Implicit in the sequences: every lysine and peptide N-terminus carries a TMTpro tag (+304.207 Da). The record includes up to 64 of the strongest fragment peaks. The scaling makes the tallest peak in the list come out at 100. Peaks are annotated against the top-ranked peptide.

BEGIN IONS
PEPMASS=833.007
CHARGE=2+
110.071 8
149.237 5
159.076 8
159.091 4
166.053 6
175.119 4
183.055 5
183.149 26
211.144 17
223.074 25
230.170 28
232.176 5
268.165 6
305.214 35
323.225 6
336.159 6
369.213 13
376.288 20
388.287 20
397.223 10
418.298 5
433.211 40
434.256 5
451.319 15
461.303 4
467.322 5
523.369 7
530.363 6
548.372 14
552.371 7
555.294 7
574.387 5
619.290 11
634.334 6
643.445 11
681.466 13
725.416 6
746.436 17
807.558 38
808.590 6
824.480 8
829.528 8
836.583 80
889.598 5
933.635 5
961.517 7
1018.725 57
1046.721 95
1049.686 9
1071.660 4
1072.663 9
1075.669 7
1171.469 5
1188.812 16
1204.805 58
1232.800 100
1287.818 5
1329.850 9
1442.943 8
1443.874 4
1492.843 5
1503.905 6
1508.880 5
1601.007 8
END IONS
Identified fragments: 166.053 is y1+, 223.074 is y2+, 336.159 is y3+, 433.211 is y4+, 619.290 is y5+, 836.583 is b2+, 933.635 is b3+, 1046.721 is b4+, 1232.800 is b5+, 1329.850 is b6+, 1442.943 is b7+, 159.076 is y2-CH4SO+, 369.213 is y4-CH4SO+, 555.294 is y5-CH4SO+, 376.288 is a1+, 808.590 is a2+, 1018.725 is a4+, 1204.805 is a5+, 183.149 is int(PI-CO), 211.144 is int(PI), 268.165 is int(PIG), 397.223 is int(PIW), 530.363 is int(KP), 643.445 is int(KPI), 829.528 is int(KPIW), 159.091 is imm W, 305.214 is cleaved tag
Rank 1: VKPIWPIGM(ox) (very strong, 99%)
Modifications: oxidation on M9
Chemical formula: C67[13C]14H131N13[15N]4O17S
Calculated monoisotopic mass: 1663.9981 Da
Intensity explained: 67%
Cleavages seen: 7 of 8
Taxon: Mus musculus
Order not fixed by the main ion series: V1-K2

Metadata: Derived from Mus musculus. The sample: strain: C57BL/6J; genotype: wild type; mixed in run: ages 6, 15, 24 and 30 months. Protease for the digest: trypsin. MS instrument: Orbitrap Fusion Lumos.